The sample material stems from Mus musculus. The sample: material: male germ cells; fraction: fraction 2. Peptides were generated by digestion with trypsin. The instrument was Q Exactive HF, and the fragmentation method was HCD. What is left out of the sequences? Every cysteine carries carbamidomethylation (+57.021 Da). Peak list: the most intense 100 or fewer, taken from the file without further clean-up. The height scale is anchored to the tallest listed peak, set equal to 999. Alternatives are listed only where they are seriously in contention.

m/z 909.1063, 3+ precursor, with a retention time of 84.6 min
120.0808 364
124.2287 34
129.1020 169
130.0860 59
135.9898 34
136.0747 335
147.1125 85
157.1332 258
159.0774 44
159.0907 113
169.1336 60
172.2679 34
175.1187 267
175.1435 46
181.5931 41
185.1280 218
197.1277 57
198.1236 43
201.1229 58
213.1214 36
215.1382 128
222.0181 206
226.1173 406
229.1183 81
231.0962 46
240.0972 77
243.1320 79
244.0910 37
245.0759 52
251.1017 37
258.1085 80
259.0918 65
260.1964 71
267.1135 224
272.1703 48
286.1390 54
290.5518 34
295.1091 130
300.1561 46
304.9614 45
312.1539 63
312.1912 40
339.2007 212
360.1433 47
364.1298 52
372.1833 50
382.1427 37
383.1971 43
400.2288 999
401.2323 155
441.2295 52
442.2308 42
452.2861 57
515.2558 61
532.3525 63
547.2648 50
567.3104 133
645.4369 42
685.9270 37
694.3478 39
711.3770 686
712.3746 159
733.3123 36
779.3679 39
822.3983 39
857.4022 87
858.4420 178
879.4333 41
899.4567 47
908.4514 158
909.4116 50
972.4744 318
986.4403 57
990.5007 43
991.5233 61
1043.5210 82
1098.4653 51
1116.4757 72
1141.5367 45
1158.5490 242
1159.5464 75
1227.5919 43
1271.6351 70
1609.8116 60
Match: MYSYVTEELPQLIN(deam)ANFPVDPQR
Chance of being right: 99%
Modified residues: deamidation on N14
Calculated mass: 2724.3105 Da
Mass error: -4.9 ppm
Cleavages seen: 12 of 22
Residues the ladder does not order: M1-Y2, Y4-L9, P10-L12, P18-V19, P21-Q22
Ions assigned: 120.0808 [immonium F], 136.0747 [immonium Y], 169.1336 [internal-PV-CO], 175.1187 [y1], 197.1277 [internal-PV], 198.1236 [internal-PQ-CO], 201.1229 [internal-VT], 215.1382 [internal-EL-CO], 226.1173 [internal-PQ], 229.1183 [internal-IN(deam)], 231.0962 [internal-TE], 243.1320 [internal-EL], 251.1017 [internal-YS], 259.0918 [internal-EE], 267.1135 [a2], 295.1091 [b2], 300.1561 [internal-IN(deam)A], 312.1539 [internal-PVD], 339.2007 [internal-LPQ], 364.1298 [b3-H2O], 382.1427 [b3], 383.1971 [y3-NH3], 400.2288 [y3], 401.2323 [y3 13C], 452.2861 [internal-LPQL], 515.2558 [y4], 567.3104 [internal-PQLIN(deam)], 694.3478 [y6-NH3], 711.3770 [y6], 712.3746 [y6 13C], 858.4420 [y7], 972.4744 [y8], 1043.5210 [y9], 1098.4653 [b9-H2O], 1116.4757 [b9], 1141.5367 [y10-NH3], 1158.5490 [y10], 1159.5464 [y10 13C], 1271.6351 [y11], 1609.8116 [y14]